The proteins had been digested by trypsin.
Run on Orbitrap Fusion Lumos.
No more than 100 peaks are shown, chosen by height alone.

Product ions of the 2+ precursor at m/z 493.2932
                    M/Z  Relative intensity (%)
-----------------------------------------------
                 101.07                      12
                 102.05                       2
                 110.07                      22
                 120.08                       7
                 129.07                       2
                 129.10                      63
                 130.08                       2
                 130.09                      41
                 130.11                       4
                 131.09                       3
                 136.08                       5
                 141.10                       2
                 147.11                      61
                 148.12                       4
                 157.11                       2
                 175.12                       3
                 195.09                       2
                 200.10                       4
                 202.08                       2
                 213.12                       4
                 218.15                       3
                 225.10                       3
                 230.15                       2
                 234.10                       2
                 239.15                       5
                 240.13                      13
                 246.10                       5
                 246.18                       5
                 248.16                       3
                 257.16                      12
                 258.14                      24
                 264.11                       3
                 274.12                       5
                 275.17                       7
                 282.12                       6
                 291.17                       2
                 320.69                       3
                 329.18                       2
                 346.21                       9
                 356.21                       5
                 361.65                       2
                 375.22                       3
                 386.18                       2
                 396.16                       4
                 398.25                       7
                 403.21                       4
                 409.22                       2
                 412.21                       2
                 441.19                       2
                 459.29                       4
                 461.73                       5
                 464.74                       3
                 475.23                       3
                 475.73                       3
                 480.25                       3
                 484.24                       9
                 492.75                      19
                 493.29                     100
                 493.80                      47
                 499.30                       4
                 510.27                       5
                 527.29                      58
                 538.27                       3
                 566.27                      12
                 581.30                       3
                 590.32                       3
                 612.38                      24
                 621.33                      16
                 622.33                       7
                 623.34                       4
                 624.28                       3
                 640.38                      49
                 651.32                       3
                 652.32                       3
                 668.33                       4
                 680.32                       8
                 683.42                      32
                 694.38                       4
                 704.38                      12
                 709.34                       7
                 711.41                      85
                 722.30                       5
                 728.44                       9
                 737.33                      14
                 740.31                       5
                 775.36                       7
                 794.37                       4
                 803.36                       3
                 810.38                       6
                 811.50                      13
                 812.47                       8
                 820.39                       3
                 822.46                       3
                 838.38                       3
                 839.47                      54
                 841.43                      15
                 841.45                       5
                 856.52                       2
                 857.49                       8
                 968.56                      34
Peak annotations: p²⁺ (493.29), b6 (711.41), y1-H2O (129.10), y1 (147.11), b4 (527.29), b7 (839.47), b5 (640.38), y1-NH3 (130.09), a6 (683.42), y2-NH3 (258.14), a5 (612.38), y2-H2O (257.16), immonium Q (101.07), y3 (346.21), b3 (398.25), y2 (275.17), b4-NH3 (510.27), b6²⁺ (356.21), a4 (499.30), y1-H2O iso1 (130.11), b6-NH3 (694.38), y1 iso1 (148.12), y4 (459.29), b5-NH3 (623.34), internal AQ (200.10), b5²⁺ (320.69), y1-NH3 iso1 (131.09), immonium E (102.05), y3-NH3 (329.18), y4²⁺ (230.15)
Best match: RLQEIAQK
Reliability: 99%
Formula: C42H76N14O13 | Error: +0.2 ppm | Bond coverage: 5 of 7 | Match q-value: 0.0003 | Measured neutral mass: 984.572 Da | Order taken from the database: R1-Q3